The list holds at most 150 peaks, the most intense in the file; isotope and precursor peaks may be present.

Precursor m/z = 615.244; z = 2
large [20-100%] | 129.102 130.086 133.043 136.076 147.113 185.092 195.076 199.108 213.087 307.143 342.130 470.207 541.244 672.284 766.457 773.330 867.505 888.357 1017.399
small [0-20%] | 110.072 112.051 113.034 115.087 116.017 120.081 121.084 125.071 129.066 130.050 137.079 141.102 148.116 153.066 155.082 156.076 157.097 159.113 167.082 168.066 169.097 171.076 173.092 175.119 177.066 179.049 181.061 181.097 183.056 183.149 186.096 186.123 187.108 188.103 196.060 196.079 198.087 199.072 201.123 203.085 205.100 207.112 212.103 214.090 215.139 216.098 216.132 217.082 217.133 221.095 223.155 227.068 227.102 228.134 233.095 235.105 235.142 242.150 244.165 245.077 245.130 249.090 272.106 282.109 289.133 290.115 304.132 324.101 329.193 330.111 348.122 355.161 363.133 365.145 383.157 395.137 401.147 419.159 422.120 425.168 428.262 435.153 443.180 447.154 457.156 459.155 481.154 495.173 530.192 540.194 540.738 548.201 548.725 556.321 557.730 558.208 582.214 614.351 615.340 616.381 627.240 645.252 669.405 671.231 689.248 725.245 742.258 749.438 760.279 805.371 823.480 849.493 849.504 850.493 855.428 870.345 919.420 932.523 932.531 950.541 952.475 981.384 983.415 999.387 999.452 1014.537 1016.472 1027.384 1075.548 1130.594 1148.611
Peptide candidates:
1. DPEDTMAYC(cam)K | confident, 99%
PTMs: carbamidomethylation on C9 | Calculated monoisotopic mass: 1228.4740 Da | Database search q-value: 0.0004 | Measured neutral mass: 1228.473 Da
Assigned peaks: 147.113 is y1; 307.143 is y2; 470.207 is y3; 541.244 is y4; 672.284 is y5; 773.330 is y6; 888.357 is y7; 1017.399 is y8; 557.730 is y9(2+); 213.087 is b2; 342.130 is b3; 457.156 is b4; 558.208 is b5; 689.248 is b6; 760.279 is b7; 129.102 is y1-H2O; 130.086 is y1-NH3; 289.133 is y2-H2O; 290.115 is y2-NH3; 870.345 is y7-H2O; 999.387 is y8-H2O; 548.725 is y9-H2O(2+); 195.076 is b2-H2O; 540.194 is b5-H2O; 671.231 is b6-H2O; 185.092 is a2; 199.072 is DT-H2O internal; 199.108 is PE-CO internal; 203.085 is MA internal; 205.100 is TM-CO internal; 207.112 is AY-CO internal; 217.082 is DT internal; 227.068 is ED-H2O internal; 227.102 is PE internal; 233.095 is TM internal; 235.105 is AY internal; 245.077 is ED internal; 304.132 is TMA internal; 324.101 is YC(cam) internal; 330.111 is DTM-H2O internal; 348.122 is DTM internal; 395.137 is AYC(cam) internal; 419.159 is DTMA internal; 443.180 is PEDT internal; 645.252 is PEDTMA internal; 133.043 is immonium C(cam); 136.076 is immonium Y; 137.079 is immonium Y isotope; 148.116 is y1 isotope; 186.096 is a2 isotope; 196.079 is b2-H2O isotope; 214.090 is b2 isotope

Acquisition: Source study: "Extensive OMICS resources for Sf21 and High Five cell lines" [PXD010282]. Species listed for the study: Spodoptera frugiperda and Trichoplusia ni. Experimental condition: strain: Sf21; material: cells; extract: tryptic peptides, high pH reversed-phase prefractionated; method: MaxQuant Andromeda peak list, HCD FTMS. The proteins had been digested by trypsin. Processing: isotope clusters collapsed and converted to charge 1; other peaks left as measured.